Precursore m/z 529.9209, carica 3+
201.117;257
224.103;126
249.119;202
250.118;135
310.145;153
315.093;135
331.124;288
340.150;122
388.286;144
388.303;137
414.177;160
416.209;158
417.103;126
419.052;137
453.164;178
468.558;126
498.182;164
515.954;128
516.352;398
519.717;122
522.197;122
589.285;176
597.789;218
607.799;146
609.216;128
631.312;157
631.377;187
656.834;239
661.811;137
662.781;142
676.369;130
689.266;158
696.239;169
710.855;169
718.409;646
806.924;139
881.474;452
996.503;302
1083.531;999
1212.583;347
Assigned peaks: 388.286 y3 | 516.352 y4 | 631.377 y5 | 718.409 y6 | 881.474 y7 | 996.503 y8 | 1083.531 y9 | 1212.583 y10 | 597.789 y10-H2O^2 | 331.124 SDQ internal | 453.164 SDYS internal
Putative peptide: FEVESDYSDQIKK, probability 99%
Mods: none; Error: -3.5 ppm; Bonds covered: 8 of 12; Observed mass: 1586.741 Da; Order not shown by the fragments: F1-V3, I11-K13

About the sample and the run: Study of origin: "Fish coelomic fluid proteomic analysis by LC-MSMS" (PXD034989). Proteolysis: trypsin. Instrument for these spectra: timsTOF Pro.